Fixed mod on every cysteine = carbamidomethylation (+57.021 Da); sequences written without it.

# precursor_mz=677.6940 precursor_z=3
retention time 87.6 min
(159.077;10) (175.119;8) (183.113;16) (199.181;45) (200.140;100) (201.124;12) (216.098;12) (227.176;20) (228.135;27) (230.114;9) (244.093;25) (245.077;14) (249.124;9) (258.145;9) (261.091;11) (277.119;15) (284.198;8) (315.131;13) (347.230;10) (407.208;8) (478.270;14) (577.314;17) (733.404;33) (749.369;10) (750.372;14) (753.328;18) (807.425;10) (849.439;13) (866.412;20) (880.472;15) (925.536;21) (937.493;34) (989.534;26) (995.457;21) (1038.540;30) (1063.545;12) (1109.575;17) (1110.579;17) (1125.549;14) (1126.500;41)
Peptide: TGVEDIVTQVPM[+15.9949]DELIKK (tentative, 60%)
Observed mass: 2030.060 Da
Labelled peaks:
989.534: y8
159.077: b2
258.145: b3
925.536: y8-CH4SO

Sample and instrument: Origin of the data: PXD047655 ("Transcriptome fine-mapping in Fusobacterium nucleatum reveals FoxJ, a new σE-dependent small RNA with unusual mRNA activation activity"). Biological source: Fusobacterium nucleatum subsp. nucleatum ATCC 23726. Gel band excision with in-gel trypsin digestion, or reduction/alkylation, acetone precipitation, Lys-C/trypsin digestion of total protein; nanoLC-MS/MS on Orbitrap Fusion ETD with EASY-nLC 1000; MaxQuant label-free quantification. The sample: strain: ATCC 23726; material: cells; genome: NZ_CP028109.1. The protease here was trypsin. Recorded with HCD fragmentation (instrument: Orbitrap Fusion).